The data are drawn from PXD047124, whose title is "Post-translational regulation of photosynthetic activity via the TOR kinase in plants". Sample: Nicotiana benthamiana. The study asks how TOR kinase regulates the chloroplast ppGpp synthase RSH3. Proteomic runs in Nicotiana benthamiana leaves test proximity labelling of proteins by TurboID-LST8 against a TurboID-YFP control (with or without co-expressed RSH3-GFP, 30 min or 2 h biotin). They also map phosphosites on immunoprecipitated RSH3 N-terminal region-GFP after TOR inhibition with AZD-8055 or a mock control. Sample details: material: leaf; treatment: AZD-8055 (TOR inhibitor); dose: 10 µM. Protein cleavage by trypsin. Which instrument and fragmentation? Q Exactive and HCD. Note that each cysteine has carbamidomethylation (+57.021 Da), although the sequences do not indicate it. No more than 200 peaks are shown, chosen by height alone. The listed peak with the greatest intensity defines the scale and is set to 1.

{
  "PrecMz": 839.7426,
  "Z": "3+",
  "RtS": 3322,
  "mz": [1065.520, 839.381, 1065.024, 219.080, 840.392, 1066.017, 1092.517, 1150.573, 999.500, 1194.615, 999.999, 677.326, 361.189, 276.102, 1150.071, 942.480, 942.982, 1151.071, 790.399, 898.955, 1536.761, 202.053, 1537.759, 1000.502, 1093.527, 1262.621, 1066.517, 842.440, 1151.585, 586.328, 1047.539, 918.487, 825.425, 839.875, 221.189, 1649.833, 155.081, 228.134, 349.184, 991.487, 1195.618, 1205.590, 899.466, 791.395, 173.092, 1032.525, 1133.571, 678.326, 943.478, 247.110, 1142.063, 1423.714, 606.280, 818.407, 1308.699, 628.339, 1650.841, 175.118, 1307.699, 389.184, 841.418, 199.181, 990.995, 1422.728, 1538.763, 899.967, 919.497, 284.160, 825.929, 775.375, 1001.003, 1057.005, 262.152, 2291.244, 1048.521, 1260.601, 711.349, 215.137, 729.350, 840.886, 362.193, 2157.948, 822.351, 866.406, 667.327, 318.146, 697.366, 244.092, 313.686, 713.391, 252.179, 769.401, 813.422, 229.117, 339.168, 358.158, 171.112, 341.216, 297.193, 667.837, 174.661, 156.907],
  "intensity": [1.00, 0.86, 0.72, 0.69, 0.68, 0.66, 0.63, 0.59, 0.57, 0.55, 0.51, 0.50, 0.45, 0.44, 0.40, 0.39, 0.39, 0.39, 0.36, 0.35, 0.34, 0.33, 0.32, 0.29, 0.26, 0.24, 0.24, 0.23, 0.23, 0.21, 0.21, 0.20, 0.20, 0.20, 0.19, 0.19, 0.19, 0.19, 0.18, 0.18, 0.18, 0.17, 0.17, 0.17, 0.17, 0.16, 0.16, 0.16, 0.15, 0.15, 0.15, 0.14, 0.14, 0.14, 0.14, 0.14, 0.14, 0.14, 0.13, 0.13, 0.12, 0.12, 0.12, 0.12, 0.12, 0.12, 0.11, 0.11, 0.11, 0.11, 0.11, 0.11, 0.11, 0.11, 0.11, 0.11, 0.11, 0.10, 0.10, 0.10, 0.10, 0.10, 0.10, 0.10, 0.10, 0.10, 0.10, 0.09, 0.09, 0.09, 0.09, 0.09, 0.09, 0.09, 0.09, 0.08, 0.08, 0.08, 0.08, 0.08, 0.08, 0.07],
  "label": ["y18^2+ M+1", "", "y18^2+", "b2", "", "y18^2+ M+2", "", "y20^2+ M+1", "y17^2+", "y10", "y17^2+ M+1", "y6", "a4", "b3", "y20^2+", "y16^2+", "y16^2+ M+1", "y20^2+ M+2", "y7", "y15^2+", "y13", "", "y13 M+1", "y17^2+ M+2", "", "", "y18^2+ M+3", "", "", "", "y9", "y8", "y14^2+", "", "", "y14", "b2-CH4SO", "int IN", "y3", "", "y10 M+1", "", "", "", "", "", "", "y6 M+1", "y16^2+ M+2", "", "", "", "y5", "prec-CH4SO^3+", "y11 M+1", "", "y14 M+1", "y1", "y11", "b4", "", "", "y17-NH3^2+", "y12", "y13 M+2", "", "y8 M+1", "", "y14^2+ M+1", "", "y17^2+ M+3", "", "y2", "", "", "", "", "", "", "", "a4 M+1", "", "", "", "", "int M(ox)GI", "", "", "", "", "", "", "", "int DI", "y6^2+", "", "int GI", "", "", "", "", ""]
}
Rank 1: AM(ox)GIMNSFINDIFEKLAQESSR (0.99)
Elemental formula: C108H173N29O36S2; Calculated monoisotopic mass: 2516.2039 Da; Bonds covered: 19 of 21; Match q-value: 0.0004; Measured neutral mass: 2516.206 Da; Residues whose order the peaks leave open: A1-M2, Q18-E19